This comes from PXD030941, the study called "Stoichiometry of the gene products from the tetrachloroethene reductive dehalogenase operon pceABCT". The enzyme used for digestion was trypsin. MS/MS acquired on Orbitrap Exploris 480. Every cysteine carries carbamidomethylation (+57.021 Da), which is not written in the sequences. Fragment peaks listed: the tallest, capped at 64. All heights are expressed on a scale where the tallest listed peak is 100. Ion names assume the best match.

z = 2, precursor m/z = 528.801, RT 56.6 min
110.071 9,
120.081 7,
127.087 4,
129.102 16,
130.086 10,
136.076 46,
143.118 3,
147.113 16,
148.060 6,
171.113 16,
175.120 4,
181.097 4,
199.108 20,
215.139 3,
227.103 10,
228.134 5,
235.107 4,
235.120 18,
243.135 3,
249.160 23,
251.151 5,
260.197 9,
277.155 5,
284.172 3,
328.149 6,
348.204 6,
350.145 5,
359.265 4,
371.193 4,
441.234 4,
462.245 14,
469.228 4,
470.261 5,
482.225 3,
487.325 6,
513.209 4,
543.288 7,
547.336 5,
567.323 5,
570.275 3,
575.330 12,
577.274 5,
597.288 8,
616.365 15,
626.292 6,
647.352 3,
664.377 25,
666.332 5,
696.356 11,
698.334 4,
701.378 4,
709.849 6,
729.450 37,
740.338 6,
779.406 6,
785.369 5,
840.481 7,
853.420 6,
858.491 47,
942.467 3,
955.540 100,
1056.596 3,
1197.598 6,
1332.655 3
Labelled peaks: 129.102 is y1-H2O | 130.086 is y1-NH3 | 147.113 is y1 | 171.113 is a2 | 181.097 is b2-H2O | 199.108 is b2 | 215.139 is internal-EL-CO | 227.103 is internal-PE | 228.134 is internal-QV | 243.135 is internal-EL | 260.197 is y2 | 328.149 is b3 | 359.265 is y3 | 371.193 is internal-LEQ | 441.234 is b4 | 469.228 is internal-PELE | 470.261 is internal-LEQV | 487.325 is y4 | 570.275 is b5 | 597.288 is internal-PELEQ | 616.365 is y5 | 696.356 is internal-PELEQV | 698.334 is b6 | 729.450 is y6 | 840.481 is y7-H2O | 858.491 is y7 | 955.540 is y8 | 1056.596 is prec
Candidate: TPELEQVLK [near certain, 99%]
Chemical formula: C47H81N11O16 | Backbone bonds with an ion: 8 of 8 | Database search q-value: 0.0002 | Observed mass: 1055.587 Da